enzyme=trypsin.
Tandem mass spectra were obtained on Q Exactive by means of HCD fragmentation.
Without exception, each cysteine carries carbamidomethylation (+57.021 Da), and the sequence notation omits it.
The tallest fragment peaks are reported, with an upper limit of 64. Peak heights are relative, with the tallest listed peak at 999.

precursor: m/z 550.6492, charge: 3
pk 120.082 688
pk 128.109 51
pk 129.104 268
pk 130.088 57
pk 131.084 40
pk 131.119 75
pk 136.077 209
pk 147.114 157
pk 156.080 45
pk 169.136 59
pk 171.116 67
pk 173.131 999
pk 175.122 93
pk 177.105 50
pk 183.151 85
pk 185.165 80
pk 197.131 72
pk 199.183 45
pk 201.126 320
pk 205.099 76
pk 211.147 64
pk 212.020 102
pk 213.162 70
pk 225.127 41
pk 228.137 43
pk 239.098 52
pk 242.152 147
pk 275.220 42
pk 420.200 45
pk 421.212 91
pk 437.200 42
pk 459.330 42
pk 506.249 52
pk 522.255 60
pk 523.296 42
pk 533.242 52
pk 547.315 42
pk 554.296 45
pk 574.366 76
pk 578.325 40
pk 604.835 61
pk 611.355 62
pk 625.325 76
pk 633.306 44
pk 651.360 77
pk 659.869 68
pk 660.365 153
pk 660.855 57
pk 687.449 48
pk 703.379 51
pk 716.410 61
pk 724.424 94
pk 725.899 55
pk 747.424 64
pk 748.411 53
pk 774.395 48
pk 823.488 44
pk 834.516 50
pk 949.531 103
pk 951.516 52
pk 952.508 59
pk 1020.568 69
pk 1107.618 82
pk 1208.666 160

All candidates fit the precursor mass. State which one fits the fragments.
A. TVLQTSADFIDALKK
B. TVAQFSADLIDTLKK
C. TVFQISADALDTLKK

A
For the b and y ions, the match counts are 11 for A, 2 for B and 2 for C.

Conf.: confident, 99%
Interpreted peaks: y(1) (147.114); y(4) (459.330); y(5) (574.366); y(6) (687.449); y(7) (834.516); y(8) (949.531); y(9) (1020.568); y(10) (1107.618); y(11) (1208.666); y(11)(2+) (604.835); b(2) (201.126); y(1)-H2O (129.104); y(1)-NH3 (130.088); y(12)-H2O(2+) (659.869); y(12)-NH3(2+) (660.365); y(13)-H2O(2+) (716.410); a(2) (173.131); internal-VL-CO (185.165); internal-VL (213.162); internal-LQ (242.152); immonium F (120.082)